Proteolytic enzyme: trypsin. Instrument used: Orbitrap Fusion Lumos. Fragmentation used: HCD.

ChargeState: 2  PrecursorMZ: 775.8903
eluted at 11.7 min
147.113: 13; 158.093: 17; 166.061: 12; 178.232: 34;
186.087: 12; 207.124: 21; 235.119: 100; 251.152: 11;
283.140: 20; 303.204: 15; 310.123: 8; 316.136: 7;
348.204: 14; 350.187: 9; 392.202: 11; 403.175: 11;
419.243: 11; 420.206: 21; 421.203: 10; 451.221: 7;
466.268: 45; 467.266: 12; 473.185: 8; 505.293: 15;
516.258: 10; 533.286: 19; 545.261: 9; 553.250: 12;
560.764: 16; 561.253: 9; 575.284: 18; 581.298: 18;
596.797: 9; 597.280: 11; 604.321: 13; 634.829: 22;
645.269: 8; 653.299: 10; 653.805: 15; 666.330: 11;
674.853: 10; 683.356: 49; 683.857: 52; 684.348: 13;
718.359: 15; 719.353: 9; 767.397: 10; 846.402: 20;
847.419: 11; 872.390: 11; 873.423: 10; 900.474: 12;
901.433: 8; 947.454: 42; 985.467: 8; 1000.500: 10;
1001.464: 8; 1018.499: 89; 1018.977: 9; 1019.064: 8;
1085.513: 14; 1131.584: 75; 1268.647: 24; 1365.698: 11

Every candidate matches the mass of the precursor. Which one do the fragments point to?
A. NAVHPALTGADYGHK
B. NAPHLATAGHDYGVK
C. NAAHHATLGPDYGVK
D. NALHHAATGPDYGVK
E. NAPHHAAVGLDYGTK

Answer B: NAPHLATAGHDYGVK.

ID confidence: very high
Labelled peaks:
mz,ion
147.11,y1
158.09,a2
186.09,b2
207.12,int(PH-CO)
235.12,int(PH)
251.15,int(HL)
283.14,b3
303.20,y3
348.20,int(PHL)
403.18,b4-NH3
419.24,int(APHL)
420.21,b4
466.27,y4
505.29,a5
516.26,b5-NH3
533.29,b5
581.30,y5
604.32,b6
634.83,y12²⁺
653.30,b13²⁺
653.81,b13²⁺ isotope
683.36,y13²⁺
683.86,y13²⁺ isotope
718.36,y6
846.40,y8
947.45,y9
1000.50,y10-H2O
1001.46,y10-NH3
1018.50,y10
1085.51,b11
1131.58,y11
1268.65,y12
1365.70,y13